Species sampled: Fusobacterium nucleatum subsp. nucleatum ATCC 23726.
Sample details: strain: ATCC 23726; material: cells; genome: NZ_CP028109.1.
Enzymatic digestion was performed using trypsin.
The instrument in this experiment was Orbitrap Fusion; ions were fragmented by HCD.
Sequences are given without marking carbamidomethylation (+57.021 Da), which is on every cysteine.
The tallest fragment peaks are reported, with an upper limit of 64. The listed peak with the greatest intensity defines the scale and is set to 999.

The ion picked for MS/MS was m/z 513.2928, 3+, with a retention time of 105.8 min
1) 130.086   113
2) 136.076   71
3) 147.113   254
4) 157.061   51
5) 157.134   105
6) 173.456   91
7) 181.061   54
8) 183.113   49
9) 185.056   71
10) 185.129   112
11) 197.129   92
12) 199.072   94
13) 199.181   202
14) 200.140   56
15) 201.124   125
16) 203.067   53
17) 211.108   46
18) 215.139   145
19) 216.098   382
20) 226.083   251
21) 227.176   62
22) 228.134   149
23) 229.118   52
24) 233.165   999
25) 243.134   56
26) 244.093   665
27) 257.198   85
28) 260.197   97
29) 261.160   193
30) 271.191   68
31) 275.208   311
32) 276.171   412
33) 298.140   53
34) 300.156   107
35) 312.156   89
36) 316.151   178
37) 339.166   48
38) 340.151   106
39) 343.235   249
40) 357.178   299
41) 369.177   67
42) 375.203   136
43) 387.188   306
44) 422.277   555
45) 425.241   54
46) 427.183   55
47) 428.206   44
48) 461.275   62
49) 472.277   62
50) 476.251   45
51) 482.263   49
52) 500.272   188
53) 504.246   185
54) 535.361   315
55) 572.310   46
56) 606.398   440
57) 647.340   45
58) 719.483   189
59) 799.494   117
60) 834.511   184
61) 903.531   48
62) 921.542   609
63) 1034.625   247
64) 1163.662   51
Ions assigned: y1 147.113; y2 275.208; y3 422.277; y4 535.361; y5 606.398; y6 719.483; y7 834.511; y8 921.542; y8++ 461.275; y9 1034.625; y10 1163.662; b2 261.160; b3 375.203; b4 504.246; y1-NH3 130.086; y2-H2O 257.198; y8-H2O 903.531; a2 233.165; a4 476.251; internal LA-CO 157.134; internal IS-H2O 183.113; internal SD-H2O 185.056; internal LA 185.129; internal LN-CO 200.140; internal IS 201.124; internal SD 203.067; internal EI-CO 215.139; internal NE-CO 216.098; internal NE-H2O 226.083; internal LN 228.134; internal DL 229.118; internal EI 243.134; internal NE 244.093; internal FK 276.171; internal ISD-H2O 298.140; internal DLA 300.156; internal ISD 316.151; internal LNE-H2O 339.166; internal LNE 357.178; internal SDLA 387.188
Likeliest peptide: FLNEISDLAIFKK
Assignment confidence: 0.99
Modified residues: none
Molecular formula: C73H116N16O20
Monoisotopic mass: 1536.8552 Da
Explained intensity: 81%
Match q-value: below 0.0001
Protein match: POTRA domain protein, FtsQ-type (HMPREF0397_0493, D5RBA8)
Protein positions: 150-162
Protein's organism: Fusobacterium nucleatum
Order not fixed by the main ion series: F1-L2